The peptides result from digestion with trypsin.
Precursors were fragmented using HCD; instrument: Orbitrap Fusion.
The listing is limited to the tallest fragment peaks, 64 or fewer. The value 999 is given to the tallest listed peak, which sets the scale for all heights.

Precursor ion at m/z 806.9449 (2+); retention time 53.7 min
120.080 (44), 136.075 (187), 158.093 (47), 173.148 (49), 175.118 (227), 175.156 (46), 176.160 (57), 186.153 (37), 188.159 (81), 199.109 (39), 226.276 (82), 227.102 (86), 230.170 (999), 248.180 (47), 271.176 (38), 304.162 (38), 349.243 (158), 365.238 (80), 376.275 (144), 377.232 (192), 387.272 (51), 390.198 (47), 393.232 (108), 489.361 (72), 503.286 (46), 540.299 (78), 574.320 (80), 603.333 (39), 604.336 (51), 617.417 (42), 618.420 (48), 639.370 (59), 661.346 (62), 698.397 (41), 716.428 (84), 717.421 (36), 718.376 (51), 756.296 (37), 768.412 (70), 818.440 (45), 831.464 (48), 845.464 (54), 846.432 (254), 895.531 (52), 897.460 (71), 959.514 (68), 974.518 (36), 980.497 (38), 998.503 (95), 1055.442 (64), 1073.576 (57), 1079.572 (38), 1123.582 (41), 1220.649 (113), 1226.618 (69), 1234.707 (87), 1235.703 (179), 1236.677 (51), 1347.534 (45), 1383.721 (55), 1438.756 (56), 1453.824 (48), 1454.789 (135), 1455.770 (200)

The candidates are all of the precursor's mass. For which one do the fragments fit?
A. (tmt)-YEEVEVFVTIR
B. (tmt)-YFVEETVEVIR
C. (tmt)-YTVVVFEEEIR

Candidate B, (tmt)-YFVEETVEVIR.

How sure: 99%
Ion assignments: 120.080 Imm-F, 136.075 Imm-Y, 158.093 y1-NH3, 175.118 y1, 230.170 tag ion, 271.176 y2-NH3, 365.238 a1, 387.272 y3, 393.232 b1, 540.299 b2, 639.370 b3, 716.428 y6, 768.412 b4, 845.464 y7, 897.460 b5, 974.518 y8, 980.497 b6-H2O, 998.503 b6, 1073.576 y9, 1079.572 b7-H2O, 1220.649 y10, 1226.618 b8, 1438.756 b10